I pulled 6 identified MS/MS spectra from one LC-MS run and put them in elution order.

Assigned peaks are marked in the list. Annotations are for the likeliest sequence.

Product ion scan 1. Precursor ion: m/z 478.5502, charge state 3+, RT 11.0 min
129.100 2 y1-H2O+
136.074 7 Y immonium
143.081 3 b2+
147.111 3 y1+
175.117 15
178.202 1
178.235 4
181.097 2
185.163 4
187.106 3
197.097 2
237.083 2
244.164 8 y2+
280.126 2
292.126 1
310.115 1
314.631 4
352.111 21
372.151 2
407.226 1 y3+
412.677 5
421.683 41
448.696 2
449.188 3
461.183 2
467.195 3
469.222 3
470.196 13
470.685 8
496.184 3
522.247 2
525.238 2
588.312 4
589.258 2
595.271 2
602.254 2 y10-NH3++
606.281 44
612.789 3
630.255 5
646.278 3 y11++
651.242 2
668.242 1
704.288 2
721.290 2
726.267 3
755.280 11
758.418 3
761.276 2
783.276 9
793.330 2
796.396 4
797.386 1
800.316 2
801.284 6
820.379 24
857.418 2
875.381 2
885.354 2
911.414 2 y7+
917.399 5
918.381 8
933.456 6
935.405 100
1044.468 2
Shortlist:
1. AAADGHDPEYYPK: fairly confident
Formula: C64H88N16O22; Bond coverage: 5 of 12; Protein: Uncharacterized protein (I4F81_005084, A0ACC3BWU5); Location: 240-252; Observed mass: 1432.629 Da

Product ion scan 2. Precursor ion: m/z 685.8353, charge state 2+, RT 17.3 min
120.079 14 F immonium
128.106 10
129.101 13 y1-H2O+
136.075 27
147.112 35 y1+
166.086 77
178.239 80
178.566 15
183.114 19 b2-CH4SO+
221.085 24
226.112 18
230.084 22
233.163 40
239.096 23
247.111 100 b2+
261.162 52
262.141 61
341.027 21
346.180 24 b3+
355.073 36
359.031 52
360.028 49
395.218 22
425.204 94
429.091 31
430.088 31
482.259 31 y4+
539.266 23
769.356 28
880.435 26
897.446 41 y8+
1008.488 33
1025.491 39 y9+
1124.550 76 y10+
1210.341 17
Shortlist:
1. VM(ox)VQQSAESFTK: fairly confident
Formula: C58H95N15O21S; Bond coverage: 5 of 11; Protein: Uncharacterized protein (I4F81_002438, A0ACC3BPD0); Location: 39-50; Observed mass: 1369.656 Da

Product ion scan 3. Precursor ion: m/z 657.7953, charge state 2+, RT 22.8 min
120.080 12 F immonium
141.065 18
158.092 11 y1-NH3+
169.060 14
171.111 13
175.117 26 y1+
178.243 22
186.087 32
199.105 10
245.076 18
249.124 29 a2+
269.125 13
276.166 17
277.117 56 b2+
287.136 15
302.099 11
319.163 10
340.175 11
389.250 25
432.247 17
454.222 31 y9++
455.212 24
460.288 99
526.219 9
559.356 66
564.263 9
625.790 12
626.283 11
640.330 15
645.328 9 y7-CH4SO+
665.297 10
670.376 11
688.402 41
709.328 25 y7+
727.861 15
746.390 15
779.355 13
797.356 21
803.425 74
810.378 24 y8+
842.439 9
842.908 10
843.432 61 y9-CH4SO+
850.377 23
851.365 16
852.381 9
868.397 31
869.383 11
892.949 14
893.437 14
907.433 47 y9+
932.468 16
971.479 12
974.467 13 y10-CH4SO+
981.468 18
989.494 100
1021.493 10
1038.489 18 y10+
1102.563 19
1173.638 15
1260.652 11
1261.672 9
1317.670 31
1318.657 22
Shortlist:
1. FEMPTGGTATM(ox)R: fairly confident
Formula: C54H87N15O19S2; Bond coverage: 5 of 11; Observed mass: 1313.576 Da

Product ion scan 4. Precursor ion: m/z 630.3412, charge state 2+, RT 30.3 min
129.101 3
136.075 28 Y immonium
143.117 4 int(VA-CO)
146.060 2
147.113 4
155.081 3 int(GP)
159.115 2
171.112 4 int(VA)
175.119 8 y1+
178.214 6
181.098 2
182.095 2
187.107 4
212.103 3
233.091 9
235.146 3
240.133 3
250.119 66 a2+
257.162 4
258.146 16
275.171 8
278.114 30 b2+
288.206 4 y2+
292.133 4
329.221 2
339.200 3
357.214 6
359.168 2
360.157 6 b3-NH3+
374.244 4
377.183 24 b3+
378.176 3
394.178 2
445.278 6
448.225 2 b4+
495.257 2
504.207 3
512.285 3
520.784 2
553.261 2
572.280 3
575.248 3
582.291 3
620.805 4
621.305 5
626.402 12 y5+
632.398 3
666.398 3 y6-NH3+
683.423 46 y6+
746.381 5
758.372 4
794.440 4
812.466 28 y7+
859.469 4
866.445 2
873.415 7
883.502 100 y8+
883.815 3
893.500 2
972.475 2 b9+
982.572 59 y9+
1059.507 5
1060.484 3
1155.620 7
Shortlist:
1. NYVAEGPQILR: confident
Formula: C56H90N16O17; Bond coverage: 7 of 10; Observed mass: 1258.668 Da

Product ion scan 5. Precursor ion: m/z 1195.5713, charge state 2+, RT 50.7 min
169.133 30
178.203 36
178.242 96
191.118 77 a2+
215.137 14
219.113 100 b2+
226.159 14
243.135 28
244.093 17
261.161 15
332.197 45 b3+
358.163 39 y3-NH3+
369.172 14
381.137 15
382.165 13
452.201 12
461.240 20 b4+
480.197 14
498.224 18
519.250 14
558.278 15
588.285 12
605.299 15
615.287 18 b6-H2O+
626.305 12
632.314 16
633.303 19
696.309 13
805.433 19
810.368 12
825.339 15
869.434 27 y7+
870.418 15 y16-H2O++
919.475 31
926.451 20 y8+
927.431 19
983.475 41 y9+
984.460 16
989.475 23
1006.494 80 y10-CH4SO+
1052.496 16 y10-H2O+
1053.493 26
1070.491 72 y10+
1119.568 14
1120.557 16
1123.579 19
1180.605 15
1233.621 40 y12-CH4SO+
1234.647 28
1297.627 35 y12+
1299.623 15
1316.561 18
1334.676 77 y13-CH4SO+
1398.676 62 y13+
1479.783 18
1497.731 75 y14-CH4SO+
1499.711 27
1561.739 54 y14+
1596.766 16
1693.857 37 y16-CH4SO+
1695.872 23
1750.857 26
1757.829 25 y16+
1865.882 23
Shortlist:
1. AFLEDGPVYTNISGGPHM(ox)IENL: confident
Formula: C106H160N26O35S; Bond coverage: 11 of 21; Protein: PrxR (A0A0A7U1B7); Location: 141-162; Observed mass: 2389.128 Da

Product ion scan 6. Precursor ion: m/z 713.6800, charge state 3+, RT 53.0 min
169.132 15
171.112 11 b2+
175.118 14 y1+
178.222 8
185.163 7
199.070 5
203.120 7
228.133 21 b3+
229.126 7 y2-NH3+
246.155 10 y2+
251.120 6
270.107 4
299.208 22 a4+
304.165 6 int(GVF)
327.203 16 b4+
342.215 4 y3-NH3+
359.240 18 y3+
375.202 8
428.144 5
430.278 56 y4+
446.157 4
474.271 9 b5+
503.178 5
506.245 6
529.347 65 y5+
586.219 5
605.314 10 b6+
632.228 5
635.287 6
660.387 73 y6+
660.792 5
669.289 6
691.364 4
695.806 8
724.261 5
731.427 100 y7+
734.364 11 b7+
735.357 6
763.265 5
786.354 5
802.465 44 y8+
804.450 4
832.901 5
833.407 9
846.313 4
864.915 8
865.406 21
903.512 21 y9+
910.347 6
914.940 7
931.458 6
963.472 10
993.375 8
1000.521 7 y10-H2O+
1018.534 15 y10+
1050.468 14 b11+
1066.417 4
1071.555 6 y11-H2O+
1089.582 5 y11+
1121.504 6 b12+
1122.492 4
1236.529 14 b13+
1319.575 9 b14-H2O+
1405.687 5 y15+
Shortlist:
1. AVGVFMEGGSDADTAAMVALAR: confident
Formula: C90H147N25O31S2; Bond coverage: 17 of 21; Protein: Uncharacterized protein (I4F81_001982, A0ACC3BPG3); Location: 436-457; Observed mass: 2138.018 Da

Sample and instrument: This one is from Pyropia haitanensis. Recorded for this sample: material: thalli; treatment: desiccation to 5% relative water content. enzyme=trypsin. Instrument: Orbitrap Fusion Lumos, HCD.